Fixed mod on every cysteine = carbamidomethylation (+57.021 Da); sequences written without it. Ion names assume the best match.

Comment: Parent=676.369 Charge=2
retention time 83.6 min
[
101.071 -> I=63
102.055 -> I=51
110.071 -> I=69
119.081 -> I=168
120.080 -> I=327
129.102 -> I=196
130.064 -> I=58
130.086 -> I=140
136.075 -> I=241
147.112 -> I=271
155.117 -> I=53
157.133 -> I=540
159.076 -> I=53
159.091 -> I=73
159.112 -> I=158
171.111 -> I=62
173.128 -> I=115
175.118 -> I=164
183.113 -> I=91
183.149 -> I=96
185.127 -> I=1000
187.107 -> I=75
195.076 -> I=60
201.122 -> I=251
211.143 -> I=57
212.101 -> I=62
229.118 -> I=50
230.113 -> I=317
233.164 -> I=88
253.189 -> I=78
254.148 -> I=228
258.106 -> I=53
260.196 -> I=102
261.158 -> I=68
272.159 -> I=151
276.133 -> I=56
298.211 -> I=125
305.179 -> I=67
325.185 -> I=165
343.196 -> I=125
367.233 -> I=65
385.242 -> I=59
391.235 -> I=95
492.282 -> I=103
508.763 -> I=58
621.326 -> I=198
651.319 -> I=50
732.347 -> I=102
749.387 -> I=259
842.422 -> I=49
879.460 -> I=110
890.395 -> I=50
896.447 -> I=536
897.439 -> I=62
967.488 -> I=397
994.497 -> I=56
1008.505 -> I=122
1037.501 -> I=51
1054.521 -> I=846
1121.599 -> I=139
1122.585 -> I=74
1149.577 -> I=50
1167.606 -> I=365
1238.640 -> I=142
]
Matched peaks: 101.07 (immonium Q) | 102.06 (immonium E) | 120.08 (immonium F) | 129.10 (y1-18) | 130.09 (y1-17) | 147.11 (y1) | 157.13 (a2) | 159.08 (int SA) | 173.13 (int LS-28) | 183.11 (int LS-18) | 185.13 (b2) | 201.12 (int LS) | 230.11 (int QE-28) | 254.15 (int ALS-18) | 258.11 (int QE) | 260.20 (y2) | 272.16 (int ALS) | 276.13 (int FQ) | 298.21 (b3) | 343.20 (int ALSA) | 367.23 (b4-18) | 385.24 (b4) | 391.24 (y3) | 492.28 (y4) | 621.33 (y5) | 732.35 (y6-17) | 749.39 (y6) | 896.45 (y7) | 967.49 (y8) | 1037.50 (y9-17) | 1054.52 (y9) | 1167.61 (y10) | 1238.64 (y11)
Candidate peptides:
  LALSAFQETMLK: very strong, 99%
Modifications: none
Calculated monoisotopic mass: 1350.7217 Da
Bond coverage: 11 of 11
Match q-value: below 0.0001
Protein: Aromatic amino acid beta-eliminating lyase/threonine aldolase domain-containing protein (AXG93_2145s1740, A0A176W0A1)
Precursor neutral mass: 1350.723 Da

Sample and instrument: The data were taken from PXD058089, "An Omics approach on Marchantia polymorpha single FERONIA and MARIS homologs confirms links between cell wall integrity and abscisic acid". The sample was obtained from Marchantia polymorpha. Sample conditions: run type: fraction series; material: thallus with rhizoids; pooled conditions: Tak-1, Tak-2, Mpfer-1, Mpmri-1; extract: strong cation exchange fractionation; fraction: SCX fraction 8. Digest: trypsin. Which instrument and fragmentation? Q Exactive Plus and HCD.